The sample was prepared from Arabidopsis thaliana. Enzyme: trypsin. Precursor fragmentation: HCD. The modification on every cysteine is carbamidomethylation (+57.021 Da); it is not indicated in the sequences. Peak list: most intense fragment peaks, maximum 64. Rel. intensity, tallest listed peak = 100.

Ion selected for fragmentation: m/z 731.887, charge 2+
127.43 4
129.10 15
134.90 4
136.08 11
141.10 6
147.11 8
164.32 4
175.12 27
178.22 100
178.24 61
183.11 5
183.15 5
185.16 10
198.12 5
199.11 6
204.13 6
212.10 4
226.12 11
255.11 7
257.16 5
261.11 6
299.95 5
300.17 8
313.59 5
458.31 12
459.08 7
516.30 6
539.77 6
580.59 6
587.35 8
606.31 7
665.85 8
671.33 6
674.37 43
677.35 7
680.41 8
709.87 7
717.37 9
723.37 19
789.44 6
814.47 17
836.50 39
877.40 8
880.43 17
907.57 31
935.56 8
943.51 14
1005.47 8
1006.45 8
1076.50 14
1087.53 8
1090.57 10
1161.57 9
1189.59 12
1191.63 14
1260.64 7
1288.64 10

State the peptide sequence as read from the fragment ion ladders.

With m/z 731.887 and charge 2+, the precursor has a neutral mass of 1461.759 Da.

With water plus a proton (19.018) as the starting point, the y ladder from the C-terminus reads:
y1 175.12: +156.10 = R
y? 458.31: +283.19 = a gap of unknown composition
y? 587.35: +129.04 = E
y? 814.47: +227.12 = a gap (could be A + R, or L/I + N, or Q + V, in either order)
y? 943.51: +129.04 = E
y? 1090.57: +147.06 = F
y? 1191.63: +101.06 = T
Subtract the last y ion from the whole peptide (MH+): 271.14 = a gap (could be D + R, in either order)

The b series goes from the N-terminus, and its starting value is a proton (1.007):
b? 1005.47: +1004.46 = a gap of unknown composition
b? 1076.50: +71.03 = A
b? 1189.59: +113.09 = L/I
b? 1288.64: +99.05 = V
The whole peptide (MH+ - H2O) lies 156.12 above the last b ion, matching R

So far the sequence reads {271.14}TFE{227.12}EALVR, with masses in place of the unread parts. L = Leu or Ile.

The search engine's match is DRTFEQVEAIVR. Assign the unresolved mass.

Gap 271.14 -> DR (271.128)
Gap 227.12 -> QV (227.127)
Whole peptide: calculated 1461.758 Da, measured 1461.759.

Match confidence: confident, 99%
Peak annotations: y11++ (674.37); y1 (175.12); prec-NH3++ (723.37); y7 (814.47); y8 (943.51); y10 (1191.63); b9 (1076.50); b10 (1189.59); y4 (458.31); b11 (1288.64); y9 (1090.57); y5 (587.35); y11-NH3++ (665.85); b8 (1005.47); b2-NH3 (255.11); y2-NH3 (257.16)